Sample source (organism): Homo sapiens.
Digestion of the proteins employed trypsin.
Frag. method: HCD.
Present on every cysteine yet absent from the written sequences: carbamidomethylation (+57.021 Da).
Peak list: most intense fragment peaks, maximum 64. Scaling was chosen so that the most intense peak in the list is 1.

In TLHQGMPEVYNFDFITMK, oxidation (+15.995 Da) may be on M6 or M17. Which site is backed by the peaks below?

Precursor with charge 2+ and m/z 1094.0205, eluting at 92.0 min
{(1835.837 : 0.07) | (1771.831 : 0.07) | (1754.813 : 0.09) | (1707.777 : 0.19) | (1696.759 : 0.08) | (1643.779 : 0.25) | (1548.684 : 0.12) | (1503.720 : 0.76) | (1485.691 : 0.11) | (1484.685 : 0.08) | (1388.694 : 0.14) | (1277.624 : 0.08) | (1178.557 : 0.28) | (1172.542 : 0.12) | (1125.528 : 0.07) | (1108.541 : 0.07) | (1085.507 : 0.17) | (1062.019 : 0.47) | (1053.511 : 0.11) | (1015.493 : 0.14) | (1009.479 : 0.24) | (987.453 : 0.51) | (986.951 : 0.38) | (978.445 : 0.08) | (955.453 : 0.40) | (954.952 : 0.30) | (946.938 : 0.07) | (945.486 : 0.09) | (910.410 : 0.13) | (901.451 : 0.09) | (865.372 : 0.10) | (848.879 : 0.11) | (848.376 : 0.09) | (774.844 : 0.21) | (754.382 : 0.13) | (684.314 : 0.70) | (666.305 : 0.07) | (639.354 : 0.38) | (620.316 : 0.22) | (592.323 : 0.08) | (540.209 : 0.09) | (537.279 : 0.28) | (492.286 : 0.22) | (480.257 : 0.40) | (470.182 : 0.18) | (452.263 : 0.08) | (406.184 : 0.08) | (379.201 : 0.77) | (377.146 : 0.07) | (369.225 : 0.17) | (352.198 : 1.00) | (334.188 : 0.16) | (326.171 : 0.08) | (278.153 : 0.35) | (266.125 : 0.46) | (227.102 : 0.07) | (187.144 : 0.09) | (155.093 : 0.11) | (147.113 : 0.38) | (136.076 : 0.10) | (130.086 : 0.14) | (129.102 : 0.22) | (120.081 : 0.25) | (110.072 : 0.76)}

What is seen for y3 at 379.201, b6 at 684.314 and y12 at 1503.720 fits M6 and does not fit M17. site: M6 | peptide: TLHQGM[+15.9949]PEVYNFDFITMK.

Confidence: 0.99
Ions assigned: 352.198 = b3, 379.201 = y3, 110.072 = immonium H, 1503.720 = y12, 684.314 = b6, 987.453 = y16²⁺ iso1, 1062.019 = precursor-CH4SO²⁺, 266.125 = int HQ, 480.257 = b4, 955.453 = b16²⁺, 639.354 = y5, 147.113 = y1, 986.951 = y16²⁺, 278.153 = y2, 954.952 = y16-CH4SO²⁺, 537.279 = b5, 1178.557 = y9, 120.081 = immonium F, 1643.779 = y14-CH4SO, 1009.479 = b9, 620.316 = b6-CH4SO, 492.286 = y4, 129.102 = y1-H2O, 774.844 = b13²⁺, 1707.777 = y14, 470.182 = int HQGM[+15.9949], 1085.507 = precursor-NH3²⁺, 334.188 = b3-H2O, 1015.493 = y8, 130.086 = y1-NH3, 754.382 = y6, 910.410 = b8, 1548.684 = b13, 1172.542 = b10, 1485.691 = b13-CH4SO iso1, 848.879 = b14²⁺ iso1, 136.076 = immonium Y, 848.376 = b14²⁺, 187.144 = a2, 901.451 = y7, 540.209 = int YNFD, 945.486 = b9-CH4SO, 1277.624 = y10, 452.263 = a4, 978.445 = y16-NH3²⁺, 326.171 = int PEV, 1484.685 = b13-CH4SO, 1771.831 = y15-CH4SO, 377.146 = int NFD, 227.102 = int PE, 1835.837 = y15, 666.305 = b6-H2O, 946.938 = b16-NH3²⁺, 1108.541 = b10-CH4SO